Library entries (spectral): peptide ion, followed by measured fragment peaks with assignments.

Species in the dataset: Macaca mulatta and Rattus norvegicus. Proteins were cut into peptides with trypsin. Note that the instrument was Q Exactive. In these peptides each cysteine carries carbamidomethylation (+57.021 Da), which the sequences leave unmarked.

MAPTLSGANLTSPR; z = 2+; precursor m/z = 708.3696
120.081 84%
129.102 25%
133.043 13%
147.113 13%
165.102 78%
171.112 22%
175.090 11% a2
181.096 22%
199.107 27%
200.102 17%
261.155 11%
272.171 10% y2
274.118 32%
291.078 12%
294.179 17%
308.105 34%
331.143 24%
359.203 11% y3
365.127 48%
421.185 12%
450.215 12%
460.251 15% y4
501.210 14%
518.238 100%
607.326 13% y12²⁺
678.269 44%
687.374 15% y6
758.410 10% y7
777.338 20%
790.362 36%
815.433 46% y8
902.466 85% y9
937.365 38%
1015.547 43% y10
1050.448 10%
1107.473 44%
1116.602 23% y11
1117.588 11%
1213.643 15% y12
1216.602 15%
Reliability: confident, 99%

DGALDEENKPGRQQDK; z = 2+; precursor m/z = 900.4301
129.102 62% y1-H2O
136.061 68%
138.054 9%
147.112 15% y1
152.056 28%
175.118 35%
204.086 16%
218.149 15%
226.118 16%
244.092 39% b3
244.127 8% y2-H2O
245.075 8%
312.047 36%
330.060 34%
428.034 8%
497.318 21%
518.257 8% y4
664.826 8% y11²⁺
682.327 22% int PGRQQD
700.334 16%
704.324 7%
730.281 10% b7
732.877 8%
778.889 8% y13²⁺
811.404 9% y7-NH3
827.884 22%
828.427 100% y7
836.373 17%
842.913 39% y15²⁺
891.429 9% p-H2O²⁺
891.911 40% p-NH3²⁺
956.523 10% y8
1039.583 17%
1070.560 16% y9
1093.460 40%
1137.550 10%
1152.610 8%
1199.621 8% y10
1329.654 7%
1443.676 8% y12
Reliability: confident, 99%

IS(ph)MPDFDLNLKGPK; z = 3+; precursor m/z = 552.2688
120.080 18% Imm-F
129.101 15% y1-H2O
136.061 25%
153.065 8%
157.097 3%
167.578 4%
175.118 4%
185.092 7%
201.068 12%
213.086 26%
244.164 4% y2
272.171 7%
301.186 18% y3
310.136 4%
312.047 5%
338.133 5%
355.159 5%
428.031 4%
429.281 7% y4
454.275 100%
475.182 18% int PDFD
503.294 4%
516.291 4% y9²⁺
622.335 26% y11²⁺
656.407 19% y6
769.491 7% y7
884.516 15% y8
1031.590 16% y9
1032.573 6%
1146.626 10%
1243.680 12%
Reliability: confident, 99%